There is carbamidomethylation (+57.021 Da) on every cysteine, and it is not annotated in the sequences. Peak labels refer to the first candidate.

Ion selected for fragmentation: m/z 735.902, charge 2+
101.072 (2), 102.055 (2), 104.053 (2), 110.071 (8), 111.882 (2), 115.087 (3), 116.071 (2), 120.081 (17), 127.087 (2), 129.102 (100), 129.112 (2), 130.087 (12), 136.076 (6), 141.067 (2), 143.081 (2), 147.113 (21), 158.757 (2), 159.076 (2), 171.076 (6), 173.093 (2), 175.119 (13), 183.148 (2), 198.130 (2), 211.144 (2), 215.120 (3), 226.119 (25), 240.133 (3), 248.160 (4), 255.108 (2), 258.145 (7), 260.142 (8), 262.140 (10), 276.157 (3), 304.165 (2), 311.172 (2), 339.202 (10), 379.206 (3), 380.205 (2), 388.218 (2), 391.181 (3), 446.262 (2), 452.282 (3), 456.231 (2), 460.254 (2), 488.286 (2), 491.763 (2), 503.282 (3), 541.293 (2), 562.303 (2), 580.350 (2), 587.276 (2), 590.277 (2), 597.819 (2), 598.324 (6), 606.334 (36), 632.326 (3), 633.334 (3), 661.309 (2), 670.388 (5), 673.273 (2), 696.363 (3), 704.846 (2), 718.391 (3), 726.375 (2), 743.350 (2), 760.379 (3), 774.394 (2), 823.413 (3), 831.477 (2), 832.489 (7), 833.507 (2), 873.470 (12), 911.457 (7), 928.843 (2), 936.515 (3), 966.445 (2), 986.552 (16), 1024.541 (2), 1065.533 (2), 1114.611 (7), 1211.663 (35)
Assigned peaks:
101.072  immonium Q
102.055  immonium E
104.053  immonium M
129.102  y1-H2O
130.087  y1-NH3
147.113  y1
258.145  y2-H2O
260.142  b2
276.157  y2
339.202  internal PQL
503.282  y4
580.350  internal PQLLQ
597.819  y10-NH3++
598.324  b10++
606.334  y10++
632.326  y5
670.388  y11++
743.350  y6-NH3
760.379  y6
873.470  y7
986.552  y8
1065.533  b9-NH3
1114.611  y9
1211.663  y10
Candidate sequences:
- MKPQLLQENLEK	99%
Monoisotopic mass: 1469.7912 Da
Share of listed intensity explained: 59%
Cleavages seen: 10 of 11
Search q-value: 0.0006
Source protein: Dedicator of cytokinesis protein 2 (DOCK2, Q92608)
Neutral mass: 1469.789 Da
Residues the ladder does not order: N9-L10

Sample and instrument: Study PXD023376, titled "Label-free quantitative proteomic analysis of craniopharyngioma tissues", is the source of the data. Taxon: Homo sapiens. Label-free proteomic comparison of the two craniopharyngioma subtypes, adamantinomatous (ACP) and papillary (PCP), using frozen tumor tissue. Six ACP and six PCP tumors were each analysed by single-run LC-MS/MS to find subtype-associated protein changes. Recorded for this sample: material: tumor tissue; clinical group: papillary craniopharyngioma. Digestion of the proteins employed trypsin. Tandem mass spectra were obtained on Q Exactive Plus by means of HCD fragmentation.